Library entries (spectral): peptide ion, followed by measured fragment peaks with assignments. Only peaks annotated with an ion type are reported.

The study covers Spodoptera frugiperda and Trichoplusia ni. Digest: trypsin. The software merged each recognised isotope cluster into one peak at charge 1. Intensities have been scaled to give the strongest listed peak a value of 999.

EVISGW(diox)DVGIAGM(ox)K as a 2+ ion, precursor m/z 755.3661
[
[129.102,71] "y1-H2O"
[130.086,32] "y1-NH3"
[145.061,32] "int(SG)"
[147.113,76] "y1"
[201.123,999] "a2"
[211.108,178] "b2-H2O"
[229.118,659] "b2"
[230.149,22] "y2-CH4SO"
[276.100,28] "int(GW(diox))"
[287.171,101] "y3-CH4SO"
[294.147,57] "y2"
[324.191,60] "b3-H2O"
[334.102,24] "int(W(diox)D)"
[342.201,43] "b3"
[351.169,177] "y3"
[358.208,255] "y4-CH4SO"
[363.129,64] "int(SGW(diox))"
[391.124,41] "int(GW(diox)D)"
[411.224,40] "b4-H2O"
[422.206,285] "y4"
[471.293,41] "y5-CH4SO"
[478.156,131] "int(SGW(diox)D)"
[528.314,240] "y6-CH4SO"
[535.291,42] "y5"
[592.312,242] "y6"
[627.382,121] "y7-CH4SO"
[691.381,93] "y7"
[742.410,71] "y8-CH4SO"
[806.406,69] "y8"
[960.478,33] "y9-CH4SO"
[1017.498,149] "y10-CH4SO"
[1024.474,21] "y9"
[1081.497,91] "y10"
[1104.531,322] "y11-CH4SO"
[1168.529,179] "y11"
[1217.613,75] "y12-CH4SO"
[1281.618,30] "y12"
]
ID confidence: 0.90

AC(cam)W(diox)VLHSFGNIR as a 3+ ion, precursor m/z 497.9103
[
[110.072,836] "imm H"
[120.081,423] "imm F"
[133.043,136] "imm C(cam)"
[158.092,57] "y1-NH3"
[175.119,300] "y1"
[204.080,144] "a2"
[223.155,69] "int(LH-CO)"
[225.099,98] "int(HS)"
[232.075,136] "b2"
[251.151,187] "int(LH)"
[288.203,58] "y2"
[290.150,203] "int(W(diox)V-CO)"
[318.144,171] "int(W(diox)V)"
[379.107,260] "int(C(cam)W(diox))"
[450.146,48] "b3"
[459.269,204] "y4"
[478.176,200] "int(C(cam)W(diox)V)"
[606.336,350] "y5"
[675.354,73] "y6-H2O"
[693.368,989] "y6"
[812.417,358] "y7-H2O"
[830.427,999] "y7"
[925.507,109] "y8-H2O"
[943.511,399] "y8"
[1042.584,125] "y9"
[1243.619,81] "y10-NH3"
[1420.677,79] "y11"
]
ID confidence: 0.90